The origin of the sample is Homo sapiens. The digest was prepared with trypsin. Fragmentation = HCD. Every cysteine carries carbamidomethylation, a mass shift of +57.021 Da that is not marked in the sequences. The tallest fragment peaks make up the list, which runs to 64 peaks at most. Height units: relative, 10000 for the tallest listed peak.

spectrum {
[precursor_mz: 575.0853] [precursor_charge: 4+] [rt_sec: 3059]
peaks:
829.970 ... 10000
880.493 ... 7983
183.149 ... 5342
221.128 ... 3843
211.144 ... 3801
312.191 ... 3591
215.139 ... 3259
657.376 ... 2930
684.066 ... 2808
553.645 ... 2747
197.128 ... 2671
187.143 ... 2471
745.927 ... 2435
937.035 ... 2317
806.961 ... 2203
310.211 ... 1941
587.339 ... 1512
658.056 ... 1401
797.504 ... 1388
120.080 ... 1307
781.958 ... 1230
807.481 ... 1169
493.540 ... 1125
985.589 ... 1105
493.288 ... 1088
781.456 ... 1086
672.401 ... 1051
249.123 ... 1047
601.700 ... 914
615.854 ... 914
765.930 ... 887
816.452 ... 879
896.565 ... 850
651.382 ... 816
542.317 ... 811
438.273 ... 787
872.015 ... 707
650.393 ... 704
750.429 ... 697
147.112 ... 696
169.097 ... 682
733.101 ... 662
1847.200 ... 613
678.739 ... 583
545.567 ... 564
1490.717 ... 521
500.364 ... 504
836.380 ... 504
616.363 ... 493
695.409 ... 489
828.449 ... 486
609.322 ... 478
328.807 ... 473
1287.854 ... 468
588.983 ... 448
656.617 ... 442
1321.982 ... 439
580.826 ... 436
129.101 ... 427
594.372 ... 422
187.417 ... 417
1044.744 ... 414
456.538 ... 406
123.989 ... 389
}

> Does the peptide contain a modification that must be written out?
Modifications to report: none.

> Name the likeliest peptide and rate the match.
ITIPITPAFLGQLRSGRSIEK
Probability correct: 99%

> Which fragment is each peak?
* 120.080 = imm F
* 129.101 = y1-H2O
* 147.112 = y1
* 169.097 = internal-PA
* 183.149 = internal-IP-CO
* 187.143 = a2
* 197.128 = b2-H2O
* 211.144 = internal-IP
* 215.139 = b2
* 310.211 = b3-H2O
* 312.191 = internal-TIP
* 493.288 = y18++++
* 493.540 = y18++++ isotope
* 553.645 = y15+++
* 587.339 = y10++
* 615.854 = y11++
* 657.376 = y18+++
* 672.401 = y12++
* 745.927 = y13++
* 781.456 = y14++
* 781.958 = y14++ isotope
* 829.970 = y15++
* 880.493 = y16++
* 937.035 = y17++